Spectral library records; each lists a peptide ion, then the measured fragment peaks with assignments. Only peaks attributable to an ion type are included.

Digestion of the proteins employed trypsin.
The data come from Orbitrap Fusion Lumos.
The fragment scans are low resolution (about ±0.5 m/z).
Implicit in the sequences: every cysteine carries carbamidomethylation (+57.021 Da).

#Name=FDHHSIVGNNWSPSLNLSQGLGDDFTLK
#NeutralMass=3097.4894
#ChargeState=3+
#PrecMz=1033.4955
#m/z,norm. int.,annotation
110.12,39,imm(H)
147.20,38,y1
159.06,100,imm(W)
260.21,44,y2
400.20,30,b3
508.31,52,y4
537.38,44,b4
606.29,38,b5-18 or y5-17
623.27,71,y5
624.34,78,b5
625.39,33,b5 M+1
737.44,41,b6
738.43,59,y6
746.39,35,b13^2
795.43,84,y7
796.44,50,y7 M+1
836.46,44,b7
837.44,48,b15-18^2
893.57,53,b8
903.53,43,b16^2
965.64,82,y9
966.56,49,y9 M+1
1003.53,32,b18^2
1180.67,74,y11
$$$$
Confidence: probable, 90%

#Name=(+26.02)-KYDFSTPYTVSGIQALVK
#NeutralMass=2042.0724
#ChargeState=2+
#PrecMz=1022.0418
#m/z,norm. int.,annotation
120.08,21,imm(F)
136.18,29,imm(Y)
147.13,27,y1
155.20,41,b1
229.17,22,y2-17
246.13,100,y2
301.16,13,b2-17
318.15,25,b2
341.22,14,y3-18
359.24,30,y3
415.22,19,b3-18
430.40,21,y4
433.22,31,b3
552.32,16,a4
558.42,18,y5
580.30,25,b4
649.35,20,b5-18
667.35,24,b5
728.46,14,y7
750.33,29,b6-18
768.40,31,b6
815.57,30,y8
1028.61,13,b8
1129.56,14,b9
1275.72,56,y12
1276.65,14,y12 M+1
$$$$
Confidence: probable, 85%